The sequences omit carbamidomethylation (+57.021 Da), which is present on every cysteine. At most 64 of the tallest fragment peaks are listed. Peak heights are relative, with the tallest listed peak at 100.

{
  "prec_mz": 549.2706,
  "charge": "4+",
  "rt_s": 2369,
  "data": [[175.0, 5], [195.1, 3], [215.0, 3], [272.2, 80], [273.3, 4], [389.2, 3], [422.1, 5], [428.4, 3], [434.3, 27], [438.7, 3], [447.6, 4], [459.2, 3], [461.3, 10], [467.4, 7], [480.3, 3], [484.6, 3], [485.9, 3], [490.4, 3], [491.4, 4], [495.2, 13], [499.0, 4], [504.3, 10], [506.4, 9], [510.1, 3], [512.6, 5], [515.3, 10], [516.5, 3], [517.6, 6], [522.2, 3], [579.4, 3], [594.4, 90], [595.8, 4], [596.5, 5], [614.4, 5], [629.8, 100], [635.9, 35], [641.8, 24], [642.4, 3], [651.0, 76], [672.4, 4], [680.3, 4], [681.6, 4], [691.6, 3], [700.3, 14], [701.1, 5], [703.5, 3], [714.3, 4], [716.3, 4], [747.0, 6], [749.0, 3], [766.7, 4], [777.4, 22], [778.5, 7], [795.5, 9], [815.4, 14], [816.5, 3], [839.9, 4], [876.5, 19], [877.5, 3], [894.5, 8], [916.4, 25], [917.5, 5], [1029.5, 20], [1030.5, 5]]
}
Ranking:
* EGEKTSYVLTDRLGEEDPR - 99%
Precursor error: -0.8 ppm
Matched intensity: 52%
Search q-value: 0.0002
Measured neutral mass: 2193.053 Da
Annotated peaks:
y1: 175.0
y2: 272.2
y11+++: 434.3
b9-H2O++: 495.2
b9++: 504.3
y10++: 594.4
b17+++ or y11-H2O++: 641.8
y11++: 651.0
y12++: 700.3
b13++: 747.0
b7-H2O: 777.4
b7-H2O 13C: 778.5
b7: 795.5
y7: 815.4
y7 13C: 816.5
b8: 894.5

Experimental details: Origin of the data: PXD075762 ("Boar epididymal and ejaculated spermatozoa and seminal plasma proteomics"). Sample: Sus scrofa domesticus. The study characterises the proteomes of boar epididymal spermatozoa, ejaculated spermatozoa and seminal plasma to identify seminal plasma proteins bound to ejaculated sperm. Pooled samples from several boars were separated by SDS-PAGE into 20 gel bands each, and each band was analysed by nanoLC-MS/MS, in technical triplicate for the sperm samples. SDS protein extraction, SDS-PAGE (4-20%) cut into 20 bands, in-gel digestion, C18 zip-tip cleanup; nanoLC (PepMap C18 50 cm, 90 min gradient) on LTQ Orbitrap Velos, positive DDA top-20 CID. The sample: strain: Pietrain; material: ejaculated spermatozoa; health: mature fertile; fraction: gel band 3; extract: SDS extraction, SDS-PAGE in-gel tryptic digest. The digest was prepared with trypsin. MS instrument: LTQ Orbitrap Velos | fragmentation: CID. Fragments were measured at unit resolution, so match them within 0.5 m/z.